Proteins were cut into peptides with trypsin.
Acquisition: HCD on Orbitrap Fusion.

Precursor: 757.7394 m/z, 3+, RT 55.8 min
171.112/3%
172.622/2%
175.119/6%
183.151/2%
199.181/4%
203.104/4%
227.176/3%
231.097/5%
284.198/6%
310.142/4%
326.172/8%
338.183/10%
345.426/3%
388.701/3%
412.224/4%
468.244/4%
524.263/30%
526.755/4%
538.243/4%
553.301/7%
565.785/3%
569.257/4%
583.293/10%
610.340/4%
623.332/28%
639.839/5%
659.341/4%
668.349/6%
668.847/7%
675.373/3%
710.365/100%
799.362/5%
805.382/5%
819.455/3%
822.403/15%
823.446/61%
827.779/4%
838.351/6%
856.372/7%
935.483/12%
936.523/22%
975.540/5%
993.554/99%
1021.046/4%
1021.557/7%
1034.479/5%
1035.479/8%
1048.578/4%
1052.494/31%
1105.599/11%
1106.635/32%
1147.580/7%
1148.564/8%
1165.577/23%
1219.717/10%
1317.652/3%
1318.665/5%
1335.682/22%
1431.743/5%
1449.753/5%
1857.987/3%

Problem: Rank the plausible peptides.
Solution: ETPLDENGPVLLGLLSVWYR - 0.99

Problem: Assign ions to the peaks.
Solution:
internal LG: 171.112
y1: 175.119
internal LL-CO: 199.181
a2: 203.104
internal LL: 227.176
b2: 231.097
internal LLG: 284.198
b3-H2O: 310.142
internal PLD: 326.172
y2: 338.183
y6++: 412.224
y3: 524.263
internal PLDEN: 569.257
y4: 623.332
y5: 710.365
y6: 823.446
b8-H2O: 838.351
b8: 856.372
y7: 936.523
y8-H2O: 975.540
y8: 993.554
b10-H2O: 1034.479
b10: 1052.494
y9: 1106.635
b11-H2O: 1147.580
b11-NH3: 1148.564
b11: 1165.577
y10: 1219.717
b13-NH3: 1318.665
b13: 1335.682
b14-NH3: 1431.743

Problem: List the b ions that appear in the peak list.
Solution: b2, b8, b10, b11 and b13.